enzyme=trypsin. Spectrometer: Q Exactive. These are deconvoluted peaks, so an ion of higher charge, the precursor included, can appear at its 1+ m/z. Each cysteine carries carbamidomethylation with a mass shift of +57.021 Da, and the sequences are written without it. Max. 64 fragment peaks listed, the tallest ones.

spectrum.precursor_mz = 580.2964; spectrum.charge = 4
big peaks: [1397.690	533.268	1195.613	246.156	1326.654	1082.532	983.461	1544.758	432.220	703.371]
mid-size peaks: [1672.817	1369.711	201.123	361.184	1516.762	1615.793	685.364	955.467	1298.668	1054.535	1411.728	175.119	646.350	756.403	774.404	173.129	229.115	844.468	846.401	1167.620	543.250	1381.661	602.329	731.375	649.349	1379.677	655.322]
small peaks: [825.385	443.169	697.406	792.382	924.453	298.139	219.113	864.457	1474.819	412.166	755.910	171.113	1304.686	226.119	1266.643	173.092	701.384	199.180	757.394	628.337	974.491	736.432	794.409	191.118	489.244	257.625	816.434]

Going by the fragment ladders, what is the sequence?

Precursor m/z 580.2964 at 4+ works out to 2317.156 Da neutral mass.

y series (read from the C-terminus; start 19.018, water plus a proton):
y1 175.119: +156.101 = R
y2 246.156: +71.037 = A
y3 361.184: +115.028 = D
y4 432.220: +71.036 = A
y5 533.268: +101.048 = T
y6 646.350: +113.082 = L/I
y7 703.371: +57.021 = G
y8 774.404: +71.033 = A
MH+ exceeds the last y ion by 1543.76, corresponding to a stretch of undetermined residues

The b ladder begins at 1.007 (a proton) and is read from the N-terminus:
b? 731.375: +730.368 = a stretch of undetermined residues
b? 846.401: +115.026 = D
b? 983.461: +137.060 = H
b? 1082.532: +99.071 = V
b? 1195.613: +113.081 = L/I
b? 1326.654: +131.041 = M
b? 1397.690: +71.036 = A
b? 1544.758: +147.068 = F
b? 1615.793: +71.035 = A
b? 1672.817: +57.024 = G

Putting the steps together: <gap 730.368>DHVLMAFAGLTADAR. This is not a full sequence. I and L are not distinguished.

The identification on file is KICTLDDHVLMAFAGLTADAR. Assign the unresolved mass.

KIC[Carbamidomethyl]TLD weighs 730.368, for the gap of 730.368.
Total: 2317.156 Da calculated, 2317.156 Da from the precursor.

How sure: confident
Peak labels:
175.119 y(1)
246.156 y(2)
361.184 y(3)
432.220 y(4)
533.268 y(5)
646.350 y(6)
703.371 y(7)
774.404 y(8)
731.375 b(6)
846.401 b(7)
983.461 b(8)
1082.532 b(9)
1195.613 b(10)
1326.654 b(11)
1397.690 b(12)
1544.758 b(13)
1615.793 b(14)
1672.817 b(15)
628.337 y(6)-H2O
685.364 y(7)-H2O
756.403 y(8)-H2O
655.322 b(11)-NH3^2
1379.677 b(12)-H2O
955.467 a(8)
1054.535 a(9)
1167.620 a(10)
1516.762 a(13)
171.113 int GL
173.092 int TA
191.118 int AF-CO
219.113 int AF